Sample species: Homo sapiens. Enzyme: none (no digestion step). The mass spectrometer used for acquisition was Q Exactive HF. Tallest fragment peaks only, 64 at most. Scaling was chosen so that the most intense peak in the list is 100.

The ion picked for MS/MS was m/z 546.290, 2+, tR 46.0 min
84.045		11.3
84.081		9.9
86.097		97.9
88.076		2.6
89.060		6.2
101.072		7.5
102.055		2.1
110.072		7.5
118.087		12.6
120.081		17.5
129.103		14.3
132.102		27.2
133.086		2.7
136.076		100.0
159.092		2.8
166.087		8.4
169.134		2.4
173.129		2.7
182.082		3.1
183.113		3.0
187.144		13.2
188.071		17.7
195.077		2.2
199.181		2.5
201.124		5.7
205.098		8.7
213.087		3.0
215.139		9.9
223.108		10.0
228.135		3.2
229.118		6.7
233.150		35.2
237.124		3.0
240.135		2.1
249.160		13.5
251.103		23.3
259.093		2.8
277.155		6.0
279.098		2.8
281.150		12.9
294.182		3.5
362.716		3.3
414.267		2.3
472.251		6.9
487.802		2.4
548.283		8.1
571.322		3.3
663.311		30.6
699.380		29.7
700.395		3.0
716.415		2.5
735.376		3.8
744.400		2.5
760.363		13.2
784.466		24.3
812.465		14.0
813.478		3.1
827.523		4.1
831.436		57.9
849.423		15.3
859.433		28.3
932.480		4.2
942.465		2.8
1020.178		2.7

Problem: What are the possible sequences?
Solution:
  DYLRDPVTI - 0.99

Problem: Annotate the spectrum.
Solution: 136.076 immonium Y, 86.097 immonium L/I, 831.436 a7, 233.150 y2, 663.311 b5, 859.433 b7, 132.102 y1, 251.103 a2, 249.160 int YL-CO, 760.363 b6, 215.139 y2-H2O, 548.283 b4, 277.155 int YL, 201.124 int VT, 813.478 y7, 700.395 y6, 213.087 int DP, 183.113 int VT-H2O, 942.465 b8-H2O, 279.098 b2, 173.129 int VT-CO

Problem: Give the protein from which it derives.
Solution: Tripartite motif-containing protein 26 (TRIM26, Q12899), residues 21 to 29.

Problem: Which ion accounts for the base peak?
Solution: The peak at m/z 136.076 is immonium Y: the immonium ion of tyrosine.